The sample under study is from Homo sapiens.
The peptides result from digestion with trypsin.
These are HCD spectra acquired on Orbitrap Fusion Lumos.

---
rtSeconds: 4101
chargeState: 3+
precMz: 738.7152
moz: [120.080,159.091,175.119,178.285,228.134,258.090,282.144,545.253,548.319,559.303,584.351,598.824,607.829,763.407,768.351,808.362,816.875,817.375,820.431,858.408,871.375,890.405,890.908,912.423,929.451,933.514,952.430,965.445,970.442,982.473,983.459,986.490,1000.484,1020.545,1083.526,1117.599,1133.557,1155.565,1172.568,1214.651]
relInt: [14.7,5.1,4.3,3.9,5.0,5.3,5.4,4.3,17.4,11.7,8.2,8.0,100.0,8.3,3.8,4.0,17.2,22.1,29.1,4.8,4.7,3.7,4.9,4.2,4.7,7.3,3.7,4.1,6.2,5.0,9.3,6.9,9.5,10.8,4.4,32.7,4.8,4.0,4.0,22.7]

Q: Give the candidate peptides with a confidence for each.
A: LNTTNAWGAAPPSLGSQPLYR
Estimated probability: 99%

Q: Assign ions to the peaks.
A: W immonium (159.091) | y1 (175.119) | b2 (228.134) | internal-PPS (282.144) | y4 (548.319) | y10++ (559.303) | y11-H2O++ (598.824) | y11++ (607.829) | y6 (763.407) | y7 (820.431) | b8 (858.408) | b9-NH3 (912.423) | b9 (929.451) | y8 (933.514) | b10-H2O (982.473) | b10-NH3 (983.459) | b10 (1000.484) | y9 (1020.545) | y10 (1117.599) | y11 (1214.651)